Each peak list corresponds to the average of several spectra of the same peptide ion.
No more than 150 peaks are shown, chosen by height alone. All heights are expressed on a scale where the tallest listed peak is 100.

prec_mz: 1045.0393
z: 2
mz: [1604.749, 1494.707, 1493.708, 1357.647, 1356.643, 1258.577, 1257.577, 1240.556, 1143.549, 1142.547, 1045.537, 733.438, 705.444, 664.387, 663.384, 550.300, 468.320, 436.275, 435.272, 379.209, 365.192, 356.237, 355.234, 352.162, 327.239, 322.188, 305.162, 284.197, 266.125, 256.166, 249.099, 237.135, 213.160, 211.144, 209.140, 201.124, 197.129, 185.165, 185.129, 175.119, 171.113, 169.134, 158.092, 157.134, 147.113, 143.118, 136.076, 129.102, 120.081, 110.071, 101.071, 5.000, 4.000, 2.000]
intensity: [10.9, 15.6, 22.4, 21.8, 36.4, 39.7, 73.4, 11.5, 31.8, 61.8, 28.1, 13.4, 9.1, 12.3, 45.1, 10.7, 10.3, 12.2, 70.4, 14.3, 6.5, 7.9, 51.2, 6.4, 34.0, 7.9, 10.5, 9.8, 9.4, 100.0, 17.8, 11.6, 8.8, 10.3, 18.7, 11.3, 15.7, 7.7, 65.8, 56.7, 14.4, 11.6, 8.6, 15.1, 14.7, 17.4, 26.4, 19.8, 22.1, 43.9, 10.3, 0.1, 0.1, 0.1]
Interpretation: IAAVLQHVN(deam)SNYDIDLFR
Probability: 98%
Modified residues: deamidation on N9
Molecular formula: C94H145N25O29
Calculated monoisotopic mass: 2088.0640 Da
Bond coverage: 13 of 17
Protein match: Alanine--tRNA ligase (alaS, P00957)
Residues: 244-261
Protein's organism: Escherichia coli
Annotation: 256.166 b3 | 1257.577 y10 | 435.272 y3 | 185.129 b2 | 1142.547 y9 | 175.119 y1 | 355.234 b4 | 663.384 y5 | 110.071 imm H | 1258.577 y10 13C | 1356.643 y11 | 327.239 a4 | 1143.549 y9 13C | 136.076 imm Y | 1493.708 y12 | 120.081 imm F | 1357.647 y11 13C | 209.140 HV-28 internal | 143.118 AV-28 internal | 1494.707 y12 13C | 157.134 a2 | 171.113 AV internal | 379.209 LQH internal | 733.438 b7 | 664.387 y5 13C | 436.275 y3 13C | 237.135 HV internal | 1240.556 y10-17 | 1604.749 y13-17 | 550.300 y4 | 305.162 y2-17 | 468.320 b5 | 101.071 imm Q | 284.197 AVL internal | 266.125 QH internal | 705.444 a7 | 213.160 VL internal | 158.092 y1-17 | 322.188 y2 | 356.237 b4 13C | 185.165 VL-28 internal | 365.192 QHV internal | 352.162 HVN(deam) internal

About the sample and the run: Sample organism: Escherichia coli. Spectra were acquired by HCD fragmentation.